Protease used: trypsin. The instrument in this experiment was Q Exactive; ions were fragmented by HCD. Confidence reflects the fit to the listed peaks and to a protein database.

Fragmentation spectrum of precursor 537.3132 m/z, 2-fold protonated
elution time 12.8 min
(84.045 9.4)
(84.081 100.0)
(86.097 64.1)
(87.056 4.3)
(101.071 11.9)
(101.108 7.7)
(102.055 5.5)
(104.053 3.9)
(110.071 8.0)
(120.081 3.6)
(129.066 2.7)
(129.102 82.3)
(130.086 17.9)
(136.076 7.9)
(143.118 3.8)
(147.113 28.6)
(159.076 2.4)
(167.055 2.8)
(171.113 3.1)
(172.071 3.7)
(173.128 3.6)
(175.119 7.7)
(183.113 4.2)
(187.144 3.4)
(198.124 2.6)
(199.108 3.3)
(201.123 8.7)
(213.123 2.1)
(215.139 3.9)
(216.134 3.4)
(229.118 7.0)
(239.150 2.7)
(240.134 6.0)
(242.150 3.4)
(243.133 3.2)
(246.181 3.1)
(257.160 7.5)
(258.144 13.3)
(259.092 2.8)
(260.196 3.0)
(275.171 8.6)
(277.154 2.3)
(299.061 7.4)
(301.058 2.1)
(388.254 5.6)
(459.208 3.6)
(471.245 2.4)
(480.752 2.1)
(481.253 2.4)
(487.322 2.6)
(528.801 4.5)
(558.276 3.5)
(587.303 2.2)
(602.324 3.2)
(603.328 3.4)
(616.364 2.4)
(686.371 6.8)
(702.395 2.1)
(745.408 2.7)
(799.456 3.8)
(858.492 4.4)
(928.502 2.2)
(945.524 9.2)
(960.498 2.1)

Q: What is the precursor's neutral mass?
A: Mass (neutral) 1072.612 Da, computed as (m/z − 1.00728) × 2.

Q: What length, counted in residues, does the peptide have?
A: Its length is 9 residues.

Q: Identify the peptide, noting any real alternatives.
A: KSLEEVIQK [secure, 99%]

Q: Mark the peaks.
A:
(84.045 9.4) imm(E-H2O)
(84.081 100.0) imm(K-NH3)
(86.097 64.1) imm(L/I)
(87.056 4.3) ?
(101.071 11.9) imm(Q)
(101.108 7.7) a1
(102.055 5.5) imm(E)
(104.053 3.9) ?
(110.071 8.0) ?
(120.081 3.6) ?
(129.066 2.7) ?
(129.102 82.3) y1-H2O
(130.086 17.9) y1-NH3
(136.076 7.9) ?
(143.118 3.8) ?
(147.113 28.6) y1
(159.076 2.4) ?
(167.055 2.8) ?
(171.113 3.1) ?
(172.071 3.7) ?
(173.128 3.6) ?
(175.119 7.7) ?
(183.113 4.2) ?
(187.144 3.4) ?
(198.124 2.6) b2-H2O
(199.108 3.3) b2-NH3
(201.123 8.7) ?
(213.123 2.1) ?
(215.139 3.9) ?
(216.134 3.4) b2
(229.118 7.0) ?
(239.150 2.7) ?
(240.134 6.0) ?
(242.150 3.4) ?
(243.133 3.2) ?
(246.181 3.1) ?
(257.160 7.5) y2-H2O
(258.144 13.3) y2-NH3
(259.092 2.8) ?
(260.196 3.0) ?
(275.171 8.6) y2
(277.154 2.3) ?
(299.061 7.4) ?
(301.058 2.1) ?
(388.254 5.6) y3
(459.208 3.6) int. SLEE
(471.245 2.4) int. LEEV
(480.752 2.1) ?
(481.253 2.4) ?
(487.322 2.6) y4
(528.801 4.5) precursor-NH3++
(558.276 3.5) ?
(587.303 2.2) b5
(602.324 3.2) ?
(603.328 3.4) ?
(616.364 2.4) y5
(686.371 6.8) b6
(702.395 2.1) ?
(745.408 2.7) y6
(799.456 3.8) b7
(858.492 4.4) y7
(928.502 2.2) y8-NH3
(945.524 9.2) y8
(960.498 2.1) ?

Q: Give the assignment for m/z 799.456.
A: m/z 799.456: b7, the first 7 residues (KSLEEVI), charge 1+.

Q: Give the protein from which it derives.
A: DNA-directed RNA polymerase subunit alpha (rpoA, L7VMW6, Thermoclostridium stercorarium), residues 294 to 302.